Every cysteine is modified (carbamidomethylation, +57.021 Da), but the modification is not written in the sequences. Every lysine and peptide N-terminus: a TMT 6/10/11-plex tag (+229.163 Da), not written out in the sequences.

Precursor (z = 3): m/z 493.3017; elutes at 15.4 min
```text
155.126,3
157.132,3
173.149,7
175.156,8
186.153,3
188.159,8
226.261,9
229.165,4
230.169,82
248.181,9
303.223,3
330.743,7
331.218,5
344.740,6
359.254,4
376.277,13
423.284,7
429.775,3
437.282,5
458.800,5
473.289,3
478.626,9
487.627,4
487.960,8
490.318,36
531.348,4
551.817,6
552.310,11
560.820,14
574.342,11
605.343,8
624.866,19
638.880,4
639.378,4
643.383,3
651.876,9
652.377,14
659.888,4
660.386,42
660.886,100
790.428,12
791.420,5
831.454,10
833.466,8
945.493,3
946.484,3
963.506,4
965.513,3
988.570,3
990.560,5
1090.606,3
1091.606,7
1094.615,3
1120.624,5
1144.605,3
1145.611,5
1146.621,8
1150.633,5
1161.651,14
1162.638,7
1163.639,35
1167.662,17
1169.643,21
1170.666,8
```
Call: TKGQDNK (99%)
Precursor mass error: -2.4 ppm
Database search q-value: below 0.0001
Protein: YTH domain-containing family protein 1 (YTHDF1, Q9BYJ9)
Peak labels:
376.28: y1
490.32: y2
605.34: y3
790.43: y5
574.34: y6^2+
331.22: b1
344.74: b2^2+
437.28: b4^2+
988.57: b5
551.82: b6^2+
359.25: y1-17
473.29: y2-17
303.22: a1
487.63: prec-17^3+
230.17: intact tag

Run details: organism=Homo sapiens. Sample conditions: strain: SaOS-2; material: osteosarcoma cells; tmt mix: MST4 overexpression and empty vector control, three replicates each. For digestion, trypsin was used. Fragmentation: HCD; instrument: Orbitrap Fusion.